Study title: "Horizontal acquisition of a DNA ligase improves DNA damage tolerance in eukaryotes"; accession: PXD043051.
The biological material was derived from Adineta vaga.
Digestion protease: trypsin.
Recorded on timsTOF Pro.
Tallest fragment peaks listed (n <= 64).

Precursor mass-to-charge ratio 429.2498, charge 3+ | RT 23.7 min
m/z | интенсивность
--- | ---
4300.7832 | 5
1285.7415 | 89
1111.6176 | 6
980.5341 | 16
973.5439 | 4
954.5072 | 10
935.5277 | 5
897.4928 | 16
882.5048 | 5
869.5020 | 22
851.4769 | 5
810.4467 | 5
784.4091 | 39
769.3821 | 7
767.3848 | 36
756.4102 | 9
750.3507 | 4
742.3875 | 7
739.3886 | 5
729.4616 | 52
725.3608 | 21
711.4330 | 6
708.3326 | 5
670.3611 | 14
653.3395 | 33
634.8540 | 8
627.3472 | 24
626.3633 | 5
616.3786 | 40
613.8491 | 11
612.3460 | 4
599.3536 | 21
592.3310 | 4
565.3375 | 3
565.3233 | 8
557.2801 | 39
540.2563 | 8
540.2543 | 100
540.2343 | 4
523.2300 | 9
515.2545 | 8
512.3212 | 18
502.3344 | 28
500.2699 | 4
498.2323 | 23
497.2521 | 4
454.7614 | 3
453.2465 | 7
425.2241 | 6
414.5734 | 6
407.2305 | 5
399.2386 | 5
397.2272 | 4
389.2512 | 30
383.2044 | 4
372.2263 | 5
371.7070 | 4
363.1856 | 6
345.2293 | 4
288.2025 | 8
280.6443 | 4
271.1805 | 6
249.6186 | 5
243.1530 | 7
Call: RREDLNITLR
Confidence in the match: 0.99
Modifications: none
Precursor mass error: +1.0 ppm
Share of listed intensity explained: 68%
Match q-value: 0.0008
Measured neutral mass: 1284.728 Da
Annotation: y(2)+ (288.20); y(3)+ (389.25); y(4)+ (502.33); y(5)+ (616.38); y(6)+ (729.46); y(8)+ (973.54); y(9)++ (565.32); b(4)+ (557.28); b(5)+ (670.36); b(6)+ (784.41); b(7)+ (897.49); b(9)+ (1111.62); y(2)-NH3+ (271.18); y(3)-NH3+ (372.23); y(5)-NH3+ (599.35); b(3)-NH3+ (425.22); b(4)-NH3+ (540.25); b(5)-NH3+ (653.34); b(6)-NH3+ (767.38); b(8)-H2O+ (980.53); a(6)+ (756.41); a(7)+ (869.50); prec+ (1285.74)